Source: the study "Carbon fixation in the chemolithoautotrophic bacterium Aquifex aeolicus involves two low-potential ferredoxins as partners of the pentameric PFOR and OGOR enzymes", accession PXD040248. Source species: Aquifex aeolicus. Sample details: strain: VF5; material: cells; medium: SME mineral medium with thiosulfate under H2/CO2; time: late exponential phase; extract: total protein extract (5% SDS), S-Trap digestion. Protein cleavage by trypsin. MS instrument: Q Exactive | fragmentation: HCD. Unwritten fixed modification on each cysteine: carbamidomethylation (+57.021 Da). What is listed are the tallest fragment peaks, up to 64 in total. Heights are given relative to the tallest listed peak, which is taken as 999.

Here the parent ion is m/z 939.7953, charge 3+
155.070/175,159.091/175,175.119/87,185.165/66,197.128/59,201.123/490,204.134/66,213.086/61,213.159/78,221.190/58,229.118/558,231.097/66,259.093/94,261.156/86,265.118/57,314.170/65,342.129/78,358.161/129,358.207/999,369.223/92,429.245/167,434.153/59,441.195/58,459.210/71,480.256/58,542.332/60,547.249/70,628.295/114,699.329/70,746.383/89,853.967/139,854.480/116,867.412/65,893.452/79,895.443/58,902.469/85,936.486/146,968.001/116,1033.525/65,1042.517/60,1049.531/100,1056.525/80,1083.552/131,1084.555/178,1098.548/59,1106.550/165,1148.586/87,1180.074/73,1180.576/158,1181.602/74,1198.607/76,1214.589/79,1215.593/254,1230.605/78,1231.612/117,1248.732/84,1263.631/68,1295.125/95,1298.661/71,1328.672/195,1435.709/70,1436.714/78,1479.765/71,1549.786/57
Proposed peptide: VEETFNYMGVVLHELYFGM(+15.99)LAPGGK
Confidence: 0.99
PTMs: oxidation on M19 | Elemental formula: C130H193N29O37S2 | Mass error: +3.1 ppm | Explained intensity: 56% | Backbone bonds with an ion: 17 of 24 | From protein: Superoxide dismutase [Fe] (sodB, O67470) | Residues: 70-94 | Order taken from the database: V1-E2, G9-L12, E14-L15, G18-M19, G24-K25
Assignments: y(4) at 358.207 | b(2) at 229.118 | a(2) at 201.123 | y(5) at 429.245 | y(20)^2 at 1106.550 | y(21)^2 13C at 1180.576 | b(3) at 358.161 | y(18)^2 at 968.001 | y(19)^2 at 1049.531 | y(23)^2 at 1295.125 | internal EE at 259.093 | y(8) at 746.383 | y(3) at 261.156 | y(17)^2 at 902.469 | y(10) at 1056.525 | y(9) at 893.452 | y(13) 13C at 1436.714 | internal VL at 213.159 | b(21)^2 at 1230.605 | y(21)^2 at 1180.074 | b(4) at 459.210 | y(12) at 1298.661 | y(13) at 1435.709 | internal VL-CO at 185.165 | y(2) at 204.134 | internal ET at 231.097 | internal ET-H2O at 213.086 | y(6) at 542.332 | b(4)-H2O at 441.195